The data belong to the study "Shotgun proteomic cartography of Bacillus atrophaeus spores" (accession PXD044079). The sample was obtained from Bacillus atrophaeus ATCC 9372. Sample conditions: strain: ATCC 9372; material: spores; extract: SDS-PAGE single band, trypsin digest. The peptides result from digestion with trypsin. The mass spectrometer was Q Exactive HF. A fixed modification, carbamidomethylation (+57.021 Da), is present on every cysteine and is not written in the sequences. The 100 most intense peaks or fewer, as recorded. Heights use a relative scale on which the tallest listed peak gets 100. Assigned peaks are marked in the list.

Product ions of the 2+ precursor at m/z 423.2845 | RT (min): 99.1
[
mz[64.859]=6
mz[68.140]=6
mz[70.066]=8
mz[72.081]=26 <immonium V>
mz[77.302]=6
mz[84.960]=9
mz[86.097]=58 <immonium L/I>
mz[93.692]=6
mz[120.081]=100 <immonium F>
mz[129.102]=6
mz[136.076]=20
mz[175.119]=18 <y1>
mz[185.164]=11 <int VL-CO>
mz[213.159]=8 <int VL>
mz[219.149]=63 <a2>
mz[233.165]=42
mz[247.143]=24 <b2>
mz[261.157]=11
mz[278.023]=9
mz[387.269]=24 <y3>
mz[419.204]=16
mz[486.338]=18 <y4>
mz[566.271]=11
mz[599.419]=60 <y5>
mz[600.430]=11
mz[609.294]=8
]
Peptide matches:
#1 FVLVLVR | almost certain
Modifications: none
Formula: C42H72N10O8
Calculated mass: 844.5535 Da
Mass error: +1.2 ppm
Cleavages seen: 4 of 6
Organism: Bacillus atrophaeus
Neutral mass: 844.554 Da
Order not shown by the fragments: F1-V2, L5-V6